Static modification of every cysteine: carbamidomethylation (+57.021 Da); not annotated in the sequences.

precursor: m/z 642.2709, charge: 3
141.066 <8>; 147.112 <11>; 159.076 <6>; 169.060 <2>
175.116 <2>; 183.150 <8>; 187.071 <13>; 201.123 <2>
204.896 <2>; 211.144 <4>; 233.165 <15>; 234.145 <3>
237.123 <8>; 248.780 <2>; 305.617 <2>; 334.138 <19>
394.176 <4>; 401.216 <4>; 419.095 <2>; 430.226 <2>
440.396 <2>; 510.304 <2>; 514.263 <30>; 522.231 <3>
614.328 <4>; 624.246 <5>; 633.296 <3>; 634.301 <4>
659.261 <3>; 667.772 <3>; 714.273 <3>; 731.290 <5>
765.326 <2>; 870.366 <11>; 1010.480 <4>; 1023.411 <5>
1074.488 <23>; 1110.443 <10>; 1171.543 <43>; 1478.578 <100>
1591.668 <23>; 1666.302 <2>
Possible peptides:
- ADFIGSSHSEEQDQCSK, 99%
Monoisotopic mass: 1923.7905 Da
Error: +0.2 ppm
Explained intensity: 53%
Bonds covered: 12 of 16
Organism: Caenorhabditis elegans
Observed mass: 1923.791 Da
Ion assignments: 147.112 (y_1+), 159.076 (a_2+), 169.060 (b_2-H2O+), 187.071 (b_2+), 234.145 (y_2+), 334.138 (b_3+), 394.176 (y_3+), 522.231 (y_4+), 624.246 (y_10++), 659.261 (y_11-NH3++), 667.772 (y_11++), 731.290 (y_13-NH3++), 765.326 (y_6+), 1023.411 (y_8+), 1110.443 (y_9+), 1478.578 (y_13+), 1591.668 (y_14+)

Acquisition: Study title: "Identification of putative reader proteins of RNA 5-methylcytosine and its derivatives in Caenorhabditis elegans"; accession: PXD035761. The sample material stems from Caenorhabditis elegans. Sample conditions: material: whole worm lysate, RNA bait pulldown; time: gravid adult; medium: NGM plates with E. coli HB101. The proteins had been digested by trypsin. Instrument for these spectra: Q Exactive. Fragment m/z values are singly charged equivalents where a charge could be assigned, and as recorded otherwise.